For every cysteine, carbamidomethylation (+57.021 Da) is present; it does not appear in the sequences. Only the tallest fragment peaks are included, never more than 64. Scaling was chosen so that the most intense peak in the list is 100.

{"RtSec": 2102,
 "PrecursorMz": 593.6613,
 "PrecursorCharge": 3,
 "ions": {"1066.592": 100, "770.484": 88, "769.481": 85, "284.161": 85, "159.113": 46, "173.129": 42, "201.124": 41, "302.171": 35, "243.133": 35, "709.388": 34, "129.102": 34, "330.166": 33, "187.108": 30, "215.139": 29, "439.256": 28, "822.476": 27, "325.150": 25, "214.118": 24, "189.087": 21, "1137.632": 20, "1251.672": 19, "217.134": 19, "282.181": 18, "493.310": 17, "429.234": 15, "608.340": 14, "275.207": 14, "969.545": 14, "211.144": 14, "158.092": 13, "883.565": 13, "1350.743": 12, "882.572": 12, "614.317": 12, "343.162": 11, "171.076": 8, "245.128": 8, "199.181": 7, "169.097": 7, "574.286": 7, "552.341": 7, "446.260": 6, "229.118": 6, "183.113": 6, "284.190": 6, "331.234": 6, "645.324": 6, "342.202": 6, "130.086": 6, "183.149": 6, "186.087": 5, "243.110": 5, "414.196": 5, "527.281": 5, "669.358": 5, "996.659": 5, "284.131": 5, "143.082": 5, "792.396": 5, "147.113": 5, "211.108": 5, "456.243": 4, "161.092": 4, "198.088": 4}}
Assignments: y1 (147.113), y2 (275.207), y4 (493.310), y5 (608.340), y6 (709.388), y7 (822.476), y8 (969.545), y9 (1066.592), y10 (1137.632), y11 (1251.672), y12 (1350.743), b2 (187.108), b4 (429.234), y1-H2O (129.102), y1-NH3 (130.086), b2-H2O (169.097), b3-H2O (282.181), a2 (159.113), int(EVN-H2O) (325.150), int(SLE) (330.166), int(LEV) (342.202), int(EVN) (343.162), int(EVNA) (414.196), int(LEVN) (456.243), int(PFLTD) (574.286), int(PFLTDA) (645.324)
Peptide matches:
1) VSLEVNAPFLTDAFKK, probability 0.99
Mods: none; Chemical formula: C83H131N19O24; Calculated monoisotopic mass: 1777.9614 Da; Precursor mass error: +0.4 ppm; Backbone bonds with an ion: 12 of 15
Probable co-eluting peptide: STIIPLIDLAK, 2+, precursor 592.37. Ions: b2 (189.087), b3 (302.171), y3 (331.234), y4 (446.260), y7 (769.481), y8 (882.572)

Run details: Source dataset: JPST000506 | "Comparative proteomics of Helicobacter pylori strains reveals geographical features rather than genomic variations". Conditions of this sample: organism: Helicobacter pylori. Digest: trypsin.